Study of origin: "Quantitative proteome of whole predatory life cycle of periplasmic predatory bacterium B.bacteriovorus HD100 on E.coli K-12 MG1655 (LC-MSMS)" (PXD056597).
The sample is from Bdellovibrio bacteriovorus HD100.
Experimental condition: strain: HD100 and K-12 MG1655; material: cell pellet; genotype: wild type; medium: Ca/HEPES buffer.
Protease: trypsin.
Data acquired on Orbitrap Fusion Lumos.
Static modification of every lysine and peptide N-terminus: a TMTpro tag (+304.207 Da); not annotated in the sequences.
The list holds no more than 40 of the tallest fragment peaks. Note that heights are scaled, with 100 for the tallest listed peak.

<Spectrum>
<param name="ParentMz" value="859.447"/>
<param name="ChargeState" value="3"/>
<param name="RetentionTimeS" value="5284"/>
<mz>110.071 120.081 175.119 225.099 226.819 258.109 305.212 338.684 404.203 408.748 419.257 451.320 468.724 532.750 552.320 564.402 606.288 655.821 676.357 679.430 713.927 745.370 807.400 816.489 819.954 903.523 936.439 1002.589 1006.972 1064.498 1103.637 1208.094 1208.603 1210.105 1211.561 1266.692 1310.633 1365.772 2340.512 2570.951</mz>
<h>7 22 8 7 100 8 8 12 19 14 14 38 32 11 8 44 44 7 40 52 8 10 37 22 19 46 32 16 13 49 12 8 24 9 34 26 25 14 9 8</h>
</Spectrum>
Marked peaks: 451.320 = y1 +K, 564.402 = y2 +L, 679.430 = y3 +D, 816.489 = y4 +H, 408.748 = y4++, 903.523 = y5 +S, 1002.589 = y6 +V, 1103.637 = y7 +T, 552.320 = y7++, 1266.692 = y8 +Y, 1365.772 = y9 +V, 419.257 = b1 +N, 676.357 = b3 +QE, 807.400 = b4 +M, 936.439 = b5 +E, 1064.498 = b6 +Q, 1211.561 = b7 +F, 1310.633 = b8 +V, 1006.972 = b14++, 225.099 = int(SH), 258.109 = int(QE), 110.071 = H immonium, 120.081 = F immonium, 305.212 = whole tag
Candidate sequences: {"NQEMEQFVYTVSHDLK": "99%"}
Molecular formula: C102[13C]14H180N24[15N]4O35S; Calculated mass: 2575.3238 Da; Explained intensity: 64%; Cleavages seen: 14 of 15; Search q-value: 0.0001; Source protein: histidine kinase (Bd3648, Q6MHA4); Position in protein: 144-159; Species: Bdellovibrio bacteriovorus; Neutral mass: 2575.319 Da; Residues whose order the peaks leave open: Q2-E3